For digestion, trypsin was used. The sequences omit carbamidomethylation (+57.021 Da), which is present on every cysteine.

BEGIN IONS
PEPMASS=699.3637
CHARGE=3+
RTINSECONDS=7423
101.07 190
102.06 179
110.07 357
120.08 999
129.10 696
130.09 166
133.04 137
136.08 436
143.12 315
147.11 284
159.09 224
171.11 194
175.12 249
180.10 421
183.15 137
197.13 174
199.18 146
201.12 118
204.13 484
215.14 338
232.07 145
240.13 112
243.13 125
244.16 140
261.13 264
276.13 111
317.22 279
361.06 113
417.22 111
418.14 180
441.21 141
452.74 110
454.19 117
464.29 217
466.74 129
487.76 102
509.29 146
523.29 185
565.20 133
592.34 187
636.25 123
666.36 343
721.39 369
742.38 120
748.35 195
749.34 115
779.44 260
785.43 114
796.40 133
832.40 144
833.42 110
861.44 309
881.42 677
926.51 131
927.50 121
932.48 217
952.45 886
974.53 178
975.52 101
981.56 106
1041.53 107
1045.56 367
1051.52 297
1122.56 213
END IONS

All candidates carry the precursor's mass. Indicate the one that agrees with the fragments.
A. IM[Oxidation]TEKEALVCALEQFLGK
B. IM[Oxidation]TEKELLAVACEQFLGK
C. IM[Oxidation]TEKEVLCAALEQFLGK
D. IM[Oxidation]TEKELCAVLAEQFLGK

Candidate B. How many b and y ions does each candidate match? 10 for A, 18 for B, 8 for C and 9 for D.

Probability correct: 0.99
Fragment matches:
ion	m/z
immonium Q	101.07
immonium E	102.06
immonium F	120.08
y1-H2O	129.10
y1-NH3	130.09
immonium C(cam)	133.04
internal-AV-CO	143.12
y1	147.11
internal-AV	171.11
b2-CH4SO	197.13
y2	204.13
internal-EL-CO	215.14
internal-AC	232.07
internal-EL	243.13
b2	261.13
internal-QF	276.13
y3	317.22
internal-CEQ	418.14
y7(2+)	441.21
y4	464.29
b8(2+)	487.76
b9(2+)	523.29
internal-CEQF	565.20
y5	592.34
y12-NH3(2+)	666.36
y6	721.39
b6	748.35
b7	861.44
y7	881.42
y8	952.45
b8	974.53
b9-CH4SO	981.56
b9	1045.56
y9	1051.52
y10	1122.56